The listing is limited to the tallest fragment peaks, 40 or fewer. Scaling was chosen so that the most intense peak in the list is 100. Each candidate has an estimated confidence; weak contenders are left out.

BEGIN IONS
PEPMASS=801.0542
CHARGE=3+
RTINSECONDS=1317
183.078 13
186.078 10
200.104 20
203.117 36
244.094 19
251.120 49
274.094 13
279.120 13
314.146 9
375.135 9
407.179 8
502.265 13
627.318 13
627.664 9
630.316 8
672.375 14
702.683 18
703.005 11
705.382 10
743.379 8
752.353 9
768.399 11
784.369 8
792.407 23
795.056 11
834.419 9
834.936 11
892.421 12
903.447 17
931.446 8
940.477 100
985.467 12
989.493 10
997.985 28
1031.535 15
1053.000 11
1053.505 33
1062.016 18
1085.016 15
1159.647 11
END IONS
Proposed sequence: FMQDPDEEHLKKSSQVPRTE - fairly high, 90%
Calculated mass: 2400.1380 Da
Error: +1.2 ppm
Share of listed intensity explained: 61%
Bond coverage: 9 of 19
From protein: PDZ and LIM domain protein 7 (PDLIM7, Q9NR12)
Residues: 178-197
Species: Homo sapiens
Order taken from the database: F1-M2, P5-D6, H9-L10, S13-V16, P17-E20
Explained peaks:
244.09: QD internal
251.12: a2
279.12: b2
375.14: MQD internal
407.18: b3
502.27: y4
705.38: y12^2
784.37: b13-H2O^2
795.06: p-H2O^3
834.42: y14^2
892.42: b15-NH3^2
903.45: y8
931.45: y16-H2O^2
940.48: y16^2
989.49: y17-NH3^2
997.99: y17^2
1031.54: y9
1053.00: y18-H2O^2
1053.51: y18-NH3^2
1062.02: y18^2
1159.65: y10

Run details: Species: Homo sapiens. No protease digestion was performed before the peptides were measured. Measured on Q Exactive HF.